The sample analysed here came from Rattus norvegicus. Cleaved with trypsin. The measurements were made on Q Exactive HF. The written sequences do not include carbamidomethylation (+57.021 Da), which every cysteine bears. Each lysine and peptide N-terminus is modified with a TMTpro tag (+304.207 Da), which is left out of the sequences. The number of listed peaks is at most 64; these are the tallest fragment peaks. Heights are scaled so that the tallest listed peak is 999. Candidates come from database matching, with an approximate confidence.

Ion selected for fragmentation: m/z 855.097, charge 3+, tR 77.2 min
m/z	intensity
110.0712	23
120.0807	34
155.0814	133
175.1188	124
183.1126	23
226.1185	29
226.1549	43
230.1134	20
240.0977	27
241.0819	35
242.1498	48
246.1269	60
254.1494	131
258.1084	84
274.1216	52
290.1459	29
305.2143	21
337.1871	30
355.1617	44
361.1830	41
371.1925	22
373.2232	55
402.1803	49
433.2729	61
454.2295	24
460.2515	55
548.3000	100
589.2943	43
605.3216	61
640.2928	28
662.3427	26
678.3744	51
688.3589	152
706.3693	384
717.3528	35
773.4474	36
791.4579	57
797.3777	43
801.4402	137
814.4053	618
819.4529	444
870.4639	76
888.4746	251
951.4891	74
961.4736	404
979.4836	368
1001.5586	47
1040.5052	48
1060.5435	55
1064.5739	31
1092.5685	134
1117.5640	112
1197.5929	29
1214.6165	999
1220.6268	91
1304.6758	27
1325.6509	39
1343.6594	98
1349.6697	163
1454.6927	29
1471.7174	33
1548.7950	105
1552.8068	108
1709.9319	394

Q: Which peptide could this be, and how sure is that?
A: QDGTLCLQEPGVFPQEVADR
Conf.: 0.99
Other contenders: nothing close

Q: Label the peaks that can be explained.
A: 120.08 imm(F), 155.08 internal PG, 175.12 y1, 226.12 internal PQ, 230.11 internal QE-CO, 240.10 internal QE-H2O, 242.15 internal LQ, 246.13 internal LC-CO, 254.15 internal PGV, 258.11 internal QE, 274.12 internal LC, 290.15 y2, 305.21 cleaved tag, 355.16 internal QEP, 361.18 y3, 371.19 internal LQE, 402.18 internal CLQ, 433.27 b1, 454.23 internal PQEV, 460.25 y4, 548.30 b2, 589.29 y5, 605.32 b3, 640.29 internal PQEVAD, 678.37 a4, 688.36 b4-H2O, 706.37 b4, 717.35 y6, 791.46 a5, 797.38 y7-NH3, 801.44 b5-H2O, 814.41 y7, 819.45 b5, 951.49 a6, 961.47 y8, 979.48 b6, 1060.54 y9, 1064.57 a7, 1092.57 b7, 1117.56 y10, 1197.59 y11-NH3, 1214.62 y11, 1220.63 b8, 1325.65 y12-H2O, 1343.66 y12, 1349.67 b9, 1454.69 y13-NH3, 1471.72 y13

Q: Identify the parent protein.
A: Zyg-11 family member B, cell cycle regulator (Zyg11b, F1M8P2), residues 38 to 57 (other genes whose proteins hold it: 1).

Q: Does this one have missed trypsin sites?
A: There are none.